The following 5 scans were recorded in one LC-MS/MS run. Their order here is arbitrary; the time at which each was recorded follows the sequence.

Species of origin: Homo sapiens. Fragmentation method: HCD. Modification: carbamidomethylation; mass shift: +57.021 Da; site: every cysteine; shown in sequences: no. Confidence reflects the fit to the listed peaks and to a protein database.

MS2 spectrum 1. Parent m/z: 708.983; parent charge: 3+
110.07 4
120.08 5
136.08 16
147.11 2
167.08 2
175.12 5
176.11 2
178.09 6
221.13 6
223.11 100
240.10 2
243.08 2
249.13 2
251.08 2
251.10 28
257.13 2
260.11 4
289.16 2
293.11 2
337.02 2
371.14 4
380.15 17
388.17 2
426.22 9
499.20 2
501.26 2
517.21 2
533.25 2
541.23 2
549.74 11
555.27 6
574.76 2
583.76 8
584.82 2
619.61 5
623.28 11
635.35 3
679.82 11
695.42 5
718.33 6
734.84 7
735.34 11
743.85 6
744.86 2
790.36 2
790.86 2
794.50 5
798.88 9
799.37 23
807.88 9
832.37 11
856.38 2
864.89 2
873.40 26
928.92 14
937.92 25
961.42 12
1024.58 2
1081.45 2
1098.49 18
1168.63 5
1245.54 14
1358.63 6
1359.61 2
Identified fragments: 110.07 [Imm-H]; 120.08 [Imm-F]; 136.08 [Imm-Y]; 175.12 [y1+]; 223.11 [a2+]; 251.10 [b2+]; 257.13 [internal QQ]; 260.11 [internal MQ]; 289.16 [y2+]; 293.11 [internal YE]; 380.15 [b3+]; 388.17 [internal MQQ]; 426.22 [y3+]; 517.21 [internal EMQQ]; 541.23 [y8-NH3++]; 549.74 [y8++]; 555.27 [y4+]; 623.28 [y9++]; 679.82 [y10++]; 718.33 [y5+]; 734.84 [y11-H2O++]; 735.34 [y11-NH3++]; 743.85 [y11++]; 798.88 [y12-H2O++]; 799.37 [y12-NH3++]; 807.88 [y12++]; 832.37 [y6+]; 864.89 [y13-NH3++]; 873.40 [y13++]; 928.92 [y14-H2O++]; 937.92 [y14++]; 961.42 [y7+]; 1081.45 [y8-NH3+]; 1098.49 [y8+]; 1245.54 [y9+]; 1358.63 [y10+]
Top candidate: SYEMQQLFHENYEHNR, probability 99%
RT (min): 43.5

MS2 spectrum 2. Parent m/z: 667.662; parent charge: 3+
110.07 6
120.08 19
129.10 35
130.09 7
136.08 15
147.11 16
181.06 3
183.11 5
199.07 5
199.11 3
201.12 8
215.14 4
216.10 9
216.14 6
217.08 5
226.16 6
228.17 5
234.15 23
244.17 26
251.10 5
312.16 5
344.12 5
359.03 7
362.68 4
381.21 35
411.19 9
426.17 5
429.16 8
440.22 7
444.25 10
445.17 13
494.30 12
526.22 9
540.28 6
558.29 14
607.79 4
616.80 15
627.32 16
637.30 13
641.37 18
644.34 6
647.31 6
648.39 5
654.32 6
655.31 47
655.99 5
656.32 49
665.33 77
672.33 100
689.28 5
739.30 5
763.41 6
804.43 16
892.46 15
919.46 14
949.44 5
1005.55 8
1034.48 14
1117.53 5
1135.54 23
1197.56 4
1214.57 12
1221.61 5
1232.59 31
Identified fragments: 120.08 [Imm-F]; 129.10 [y1-H2O+]; 130.09 [y1-NH3+]; 136.08 [Imm-Y]; 147.11 [y1+]; 183.11 [internal VT-H2O]; 199.07 [internal TN[Deamidated]-H2O]; 199.11 [internal PT]; 201.12 [internal VT]; 216.14 [y2-H2O+]; 217.08 [internal TN[Deamidated]]; 228.17 [b2+]; 234.15 [y2+]; 344.12 [internal N[Deamidated]GGN]; 381.21 [y3+]; 426.17 [internal DYF]; 429.16 [internal PTDD]; 444.25 [b4+]; 494.30 [y4+]; 526.22 [internal PPTDD]; 540.28 [b6-H2O+]; 558.29 [b6+]; 607.79 [y10-H2O++]; 616.80 [y10++]; 641.37 [y5+]; 644.34 [a7+]; 654.32 [b7-H2O+]; 655.31 [b7-NH3+]; 656.32 [y11-H2O++]; 665.33 [y11++]; 672.33 [b7+]; 689.28 [internal PPTDDY]; 739.30 [internal PTDDYF]; 804.43 [y6+]; 919.46 [y7+]; 1034.48 [y8+]; 1117.53 [y9-H2O+]; 1135.54 [y9+]; 1197.56 [b12+]; 1214.57 [y10-H2O+]; 1232.59 [y10+]
Top candidate: KVTN[Deamidated]GGNPPTDDYFIFSK, probability 99%
RT (min): 49.1

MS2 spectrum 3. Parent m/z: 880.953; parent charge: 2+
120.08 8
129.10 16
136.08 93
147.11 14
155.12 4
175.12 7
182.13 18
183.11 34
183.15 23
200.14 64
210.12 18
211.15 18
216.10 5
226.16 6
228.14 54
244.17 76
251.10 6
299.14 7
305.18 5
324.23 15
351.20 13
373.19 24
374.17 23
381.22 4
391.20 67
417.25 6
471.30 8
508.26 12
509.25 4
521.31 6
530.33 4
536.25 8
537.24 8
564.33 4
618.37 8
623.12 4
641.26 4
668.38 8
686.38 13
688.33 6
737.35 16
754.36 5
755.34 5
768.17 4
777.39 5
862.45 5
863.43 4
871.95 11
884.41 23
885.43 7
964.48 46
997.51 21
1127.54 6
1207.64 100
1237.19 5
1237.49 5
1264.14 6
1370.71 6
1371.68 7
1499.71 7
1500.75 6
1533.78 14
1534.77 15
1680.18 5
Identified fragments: 120.08 [Imm-F]; 129.10 [y1-H2O+]; 136.08 [Imm-Y]; 147.11 [y1+]; 183.15 [internal PI-CO]; 200.14 [a2+]; 210.12 [b2-H2O+]; 211.15 [internal PI]; 216.10 [internal SQ]; 226.16 [y2-H2O+]; 228.14 [b2+]; 244.17 [y2+]; 324.23 [internal PII]; 373.19 [b3-H2O+]; 374.17 [b3-NH3+]; 391.20 [b3+]; 471.30 [internal PIIF]; 536.25 [b4-H2O+]; 537.24 [b4-NH3+]; 737.35 [y6+]; 871.95 [p-H2O++]; 997.51 [y8+]; 1207.64 [y10+]; 1370.71 [y11+]; 1533.78 [y12+]; 1534.77 [y12+ iso1]
Top candidate: QVYYPIIFSQYDPK, probability 99%
RT (min): 58.9

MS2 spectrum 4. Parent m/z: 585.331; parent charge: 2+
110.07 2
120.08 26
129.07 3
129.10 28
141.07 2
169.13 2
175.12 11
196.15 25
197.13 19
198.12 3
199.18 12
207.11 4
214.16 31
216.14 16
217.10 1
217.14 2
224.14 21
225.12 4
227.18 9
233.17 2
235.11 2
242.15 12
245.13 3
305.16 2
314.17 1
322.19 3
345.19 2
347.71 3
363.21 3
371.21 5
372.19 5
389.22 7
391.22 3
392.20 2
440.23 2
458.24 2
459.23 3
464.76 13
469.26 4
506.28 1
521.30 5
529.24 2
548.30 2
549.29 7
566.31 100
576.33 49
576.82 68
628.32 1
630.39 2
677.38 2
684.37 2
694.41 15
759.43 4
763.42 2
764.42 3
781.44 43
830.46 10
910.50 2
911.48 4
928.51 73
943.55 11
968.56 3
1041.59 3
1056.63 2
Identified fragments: 120.08 [Imm-F]; 175.12 [y1+]; 198.12 [internal SK-H2O]; 207.11 [internal FS-CO]; 214.16 [a2+]; 216.14 [internal SK]; 217.10 [internal FS-H2O]; 217.14 [internal PF-CO]; 224.14 [b2-H2O+]; 225.12 [b2-NH3+]; 235.11 [internal FS]; 242.15 [b2+]; 245.13 [internal PF]; 305.16 [y2-NH3+]; 322.19 [y2+]; 345.19 [internal FSK-H2O]; 347.71 [y5++]; 363.21 [internal FSK]; 371.21 [b3-H2O+]; 372.19 [b3-NH3+]; 389.22 [b3+]; 391.22 [y6++]; 392.20 [internal PFF]; 458.24 [b4-H2O+]; 459.23 [b4-NH3+]; 464.76 [y7++]; 469.26 [y3+]; 521.30 [y8++]; 548.30 [y4-H2O+]; 549.29 [y4-NH3+]; 566.31 [y4+]; 576.33 [p-H2O++]; 576.82 [p-NH3++]; 677.38 [y5-NH3+]; 694.41 [y5+]; 763.42 [y6-H2O+]; 781.44 [y6+]; 830.46 [b7-H2O+]; 910.50 [y7-H2O+]; 911.48 [y7-NH3+]; 928.51 [y7+]; 1041.59 [y8+]
Top candidate: QLFSKPFFR, probability 99%
RT (min): 57.9

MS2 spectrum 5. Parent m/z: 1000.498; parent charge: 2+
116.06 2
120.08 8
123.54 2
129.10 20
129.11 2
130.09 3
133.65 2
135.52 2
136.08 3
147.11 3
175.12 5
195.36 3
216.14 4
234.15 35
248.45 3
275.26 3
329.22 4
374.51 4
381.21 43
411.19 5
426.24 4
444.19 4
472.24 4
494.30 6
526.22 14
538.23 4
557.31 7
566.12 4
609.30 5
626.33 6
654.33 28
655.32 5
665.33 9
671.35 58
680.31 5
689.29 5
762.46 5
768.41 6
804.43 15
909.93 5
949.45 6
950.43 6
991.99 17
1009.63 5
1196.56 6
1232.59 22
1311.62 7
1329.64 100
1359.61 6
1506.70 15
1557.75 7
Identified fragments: 120.08 [Imm-F]; 129.10 [y1-H2O+]; 130.09 [y1-NH3+]; 136.08 [Imm-Y]; 147.11 [y1+]; 216.14 [y2-H2O+]; 234.15 [y2+]; 329.22 [b3+]; 381.21 [y3+]; 411.19 [internal PPTD]; 426.24 [b4-NH3+]; 494.30 [y4+]; 526.22 [internal PPTDD]; 557.31 [b6+]; 654.33 [b7-NH3+]; 665.33 [y11++]; 671.35 [b7+]; 680.31 [b13++]; 689.29 [internal PPTDDY]; 768.41 [b8+]; 804.43 [y6+]; 991.99 [p-NH3++]; 1196.56 [b12+]; 1232.59 [y10+]; 1311.62 [y11-H2O+]; 1329.64 [y11+]; 1359.61 [b13+]; 1506.70 [b14+]; 1557.75 [y14+]
Top candidate: KVTNGGNPPTDDYFIFSK, probability 99%
RT (min): 48.2